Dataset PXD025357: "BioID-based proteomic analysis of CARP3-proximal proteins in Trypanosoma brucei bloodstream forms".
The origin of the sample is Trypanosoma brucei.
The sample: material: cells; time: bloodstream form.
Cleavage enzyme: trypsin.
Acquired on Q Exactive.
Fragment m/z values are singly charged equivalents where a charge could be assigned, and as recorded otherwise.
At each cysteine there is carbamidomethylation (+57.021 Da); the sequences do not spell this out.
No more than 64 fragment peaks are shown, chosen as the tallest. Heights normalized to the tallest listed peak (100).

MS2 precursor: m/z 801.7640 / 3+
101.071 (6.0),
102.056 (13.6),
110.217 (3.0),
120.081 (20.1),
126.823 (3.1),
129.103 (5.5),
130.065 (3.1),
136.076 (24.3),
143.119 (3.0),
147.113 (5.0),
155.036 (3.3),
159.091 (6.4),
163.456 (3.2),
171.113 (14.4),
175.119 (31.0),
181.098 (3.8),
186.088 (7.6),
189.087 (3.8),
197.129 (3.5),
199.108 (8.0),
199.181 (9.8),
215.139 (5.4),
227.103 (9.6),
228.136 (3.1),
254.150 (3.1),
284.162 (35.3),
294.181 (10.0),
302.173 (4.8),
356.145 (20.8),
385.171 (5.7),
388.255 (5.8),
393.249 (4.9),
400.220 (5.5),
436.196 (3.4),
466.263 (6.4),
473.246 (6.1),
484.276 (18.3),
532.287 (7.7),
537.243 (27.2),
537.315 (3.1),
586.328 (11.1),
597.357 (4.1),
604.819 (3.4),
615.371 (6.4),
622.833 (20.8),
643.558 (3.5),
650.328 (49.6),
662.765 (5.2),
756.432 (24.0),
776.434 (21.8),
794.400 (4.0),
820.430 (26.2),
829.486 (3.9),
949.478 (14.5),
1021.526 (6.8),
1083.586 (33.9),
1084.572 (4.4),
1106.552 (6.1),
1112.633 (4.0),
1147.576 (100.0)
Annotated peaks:
- y(1) +R, 175.12
- y(3) +M[Oxidation]N, 436.20
- y(4) +T, 537.24
- y(5) +I, 650.33
- y(7) +GI, 820.43
- y(8) +E, 949.48
- y(10) +PT, 1147.58
- b(2) +ST, 189.09
- b(3) +L, 302.17
- b(6) +LSL, 615.37
- y(4)-CH4SO, 473.25
- y(5)-CH4SO, 586.33
- y(7)-CH4SO, 756.43
- b(3)-H2O, 284.16
- b(5)-H2O, 484.28
- b(6)-H2O, 597.36
- int. GI-CO, 143.12
- int. GI, 171.11
- int. PT-H2O, 181.10
- int. GQ, 186.09
- int. TL-H2O, 197.13
- int. PT, 199.11
- int. TL, 215.14
- int. EP, 227.10
- int. PTEG, 385.17
- int. LTGQ, 400.22
- imm. Q, 101.07
- imm. E, 102.06
Match: STLLSLLTGQLEPTEGIITM[Oxidation]NR [99%]
Elemental formula: C103H179N27O36S | Calculated monoisotopic mass: 2402.2727 Da | Cleavages seen: 10 of 21 | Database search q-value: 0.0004 | Protein match: ATP-binding cassette protein, putative (Tb10.329.0040, Q389P2) | Neutral mass: 2402.270 Da | Residues the ladder does not order: S1-T2, L4-L6, L7-E12, P13-T14, G16-I17, M20-N21